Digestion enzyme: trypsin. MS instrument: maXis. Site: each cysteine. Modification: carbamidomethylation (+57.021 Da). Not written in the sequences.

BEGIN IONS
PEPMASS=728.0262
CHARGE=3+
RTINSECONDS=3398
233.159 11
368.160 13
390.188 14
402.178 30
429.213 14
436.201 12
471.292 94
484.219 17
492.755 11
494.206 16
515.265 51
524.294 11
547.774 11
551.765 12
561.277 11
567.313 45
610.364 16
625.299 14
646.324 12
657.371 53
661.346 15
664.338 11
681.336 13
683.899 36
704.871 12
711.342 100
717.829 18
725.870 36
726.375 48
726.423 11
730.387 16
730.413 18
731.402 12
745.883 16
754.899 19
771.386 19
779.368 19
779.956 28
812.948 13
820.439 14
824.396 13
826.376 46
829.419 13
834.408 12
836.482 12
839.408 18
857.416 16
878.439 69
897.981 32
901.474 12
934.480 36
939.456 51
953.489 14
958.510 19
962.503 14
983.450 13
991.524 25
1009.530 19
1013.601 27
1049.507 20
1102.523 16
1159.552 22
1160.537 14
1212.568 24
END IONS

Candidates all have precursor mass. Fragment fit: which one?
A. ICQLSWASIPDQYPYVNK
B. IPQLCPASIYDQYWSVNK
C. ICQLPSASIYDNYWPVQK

Answer: C, ICQLPSASIYDNYWPVQK. Matched b and y ions: 3 for A, 0 for B and 10 for C.

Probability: 99%
Labelled peaks:
  402.18 b3
  471.29 y4
  515.27 b4
  657.37 y5
  681.34 b6-H2O
  820.44 y6
  829.42 a8
  834.41 y14^2
  839.41 b8-H2O
  857.42 b8
  934.48 y7
  1049.51 y8
  1212.57 y9